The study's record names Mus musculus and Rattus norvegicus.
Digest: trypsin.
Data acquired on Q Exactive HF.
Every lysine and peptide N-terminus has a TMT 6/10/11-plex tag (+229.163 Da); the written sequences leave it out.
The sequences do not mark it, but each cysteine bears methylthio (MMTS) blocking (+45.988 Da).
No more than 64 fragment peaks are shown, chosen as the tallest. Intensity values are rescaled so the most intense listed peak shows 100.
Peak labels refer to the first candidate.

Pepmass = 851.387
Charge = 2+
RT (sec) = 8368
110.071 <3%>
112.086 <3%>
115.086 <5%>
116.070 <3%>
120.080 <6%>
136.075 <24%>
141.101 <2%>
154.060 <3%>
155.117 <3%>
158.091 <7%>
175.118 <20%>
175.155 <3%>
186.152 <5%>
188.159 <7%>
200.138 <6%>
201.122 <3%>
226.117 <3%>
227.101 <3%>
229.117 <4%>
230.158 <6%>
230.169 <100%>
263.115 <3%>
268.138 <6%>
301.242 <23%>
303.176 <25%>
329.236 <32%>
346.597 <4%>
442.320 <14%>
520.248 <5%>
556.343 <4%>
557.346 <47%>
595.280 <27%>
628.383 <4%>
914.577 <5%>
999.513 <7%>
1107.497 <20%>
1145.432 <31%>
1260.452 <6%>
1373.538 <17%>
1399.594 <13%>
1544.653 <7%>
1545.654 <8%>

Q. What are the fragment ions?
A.
ion	m/z
y1 +R	175.118
y2 +Q	303.176
y4 +YE	595.280
y9	1145.432
y10 +D	1260.452
y11 +L	1373.538
b1 +V	329.236
b2 +L	442.320
b3 +D	557.346
b4 +A	628.383
b8	1107.497
b10 +YE	1399.594
y1-17	158.091
a1	301.242
internal LD-28	201.122
internal LD	229.117
imm R-17	112.086
imm Y	136.075
tag ion	230.169

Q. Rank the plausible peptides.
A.
1) VLDANTCDYEQR, probability 99%

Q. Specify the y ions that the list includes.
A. y1, y2, y4, y9, y10 and y11.

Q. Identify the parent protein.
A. Serine/threonine-protein kinase MARK1 (Mark1, O08678, Rattus norvegicus), residues 722 to 733 (other genes whose proteins hold it: 1).

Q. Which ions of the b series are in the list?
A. b1, b2, b3, b4, b8 and b10.

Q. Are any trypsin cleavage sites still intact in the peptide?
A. No.